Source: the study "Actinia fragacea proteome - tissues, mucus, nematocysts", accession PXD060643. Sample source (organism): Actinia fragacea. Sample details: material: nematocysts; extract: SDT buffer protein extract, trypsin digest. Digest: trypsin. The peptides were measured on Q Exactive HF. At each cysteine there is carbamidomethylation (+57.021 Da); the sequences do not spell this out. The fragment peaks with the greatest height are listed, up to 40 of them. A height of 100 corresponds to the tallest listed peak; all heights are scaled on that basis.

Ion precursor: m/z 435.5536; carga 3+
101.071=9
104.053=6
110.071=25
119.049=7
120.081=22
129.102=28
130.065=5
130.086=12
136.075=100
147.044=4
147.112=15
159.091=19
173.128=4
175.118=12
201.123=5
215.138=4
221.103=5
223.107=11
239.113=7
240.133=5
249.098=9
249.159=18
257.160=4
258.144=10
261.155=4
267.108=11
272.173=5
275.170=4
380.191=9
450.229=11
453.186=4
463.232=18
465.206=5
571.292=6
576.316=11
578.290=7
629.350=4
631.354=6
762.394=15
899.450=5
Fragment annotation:
y1 +K	147.112
y2 +Q	275.170
y4 +GM	463.232
y5 +L	576.316
y6 +W	762.394
y9^2 +LEH	571.292
y1-H2O	129.102
y1-NH3	130.086
y2-H2O	257.160
y2-NH3	258.144
a2	249.159
internal EH-CO	239.113
internal EH-H2O	249.098
internal EH	267.108
internal LEH	380.191
internal EHW	453.186
imm. Q	101.071
imm. M	104.053
imm. H	110.071
imm. Y	136.075
imm. W	159.091
Sequence: YLEHWLGMQK - high, 99%
Molecular formula: C61H89N15O15S
Calculated monoisotopic mass: 1303.6383 Da
Precursor error: +0.5 ppm
Bond coverage: 6 of 9
Protein: phosphoenolpyruvate carboxykinase (GTP) (LOC116303070, A0A6P8IMW7)
Position in protein: 515-524
Observed mass: 1303.639 Da
Residues the ladder does not order: L2-H4, G7-M8